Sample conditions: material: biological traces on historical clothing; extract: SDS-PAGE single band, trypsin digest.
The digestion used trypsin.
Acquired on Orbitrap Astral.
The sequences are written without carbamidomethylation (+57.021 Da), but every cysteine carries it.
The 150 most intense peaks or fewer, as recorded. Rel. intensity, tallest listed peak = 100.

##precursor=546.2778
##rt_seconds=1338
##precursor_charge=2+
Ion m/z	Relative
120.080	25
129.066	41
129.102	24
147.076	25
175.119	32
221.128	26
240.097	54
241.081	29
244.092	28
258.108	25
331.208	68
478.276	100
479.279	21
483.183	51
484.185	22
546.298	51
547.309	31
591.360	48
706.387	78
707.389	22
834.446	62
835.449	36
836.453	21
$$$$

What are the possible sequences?
EQQDLFGVR 99%

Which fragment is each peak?
175.119 -> y1; 331.208 -> y3; 478.276 -> y4; 591.360 -> y5; 706.387 -> y6; 834.446 -> y7; 258.108 -> b2; 240.097 -> b2-H2O; 241.081 -> b2-NH3; 483.183 -> b4-H2O; 244.092 -> int(QD); 120.080 -> imm F; 479.279 -> y4 iso1; 484.185 -> b4-H2O iso1; 707.389 -> y6 iso1; 835.449 -> y7 iso1; 836.453 -> y7 iso2

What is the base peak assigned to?
Identity of m/z 478.276: y4 - the last 4 residues (FGVR), charge 1+.

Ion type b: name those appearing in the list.
b2.

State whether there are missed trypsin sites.
There are none.

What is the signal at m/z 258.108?
That peak, m/z 258.108, is b2: the first 2 residues (EQ), charge 1+.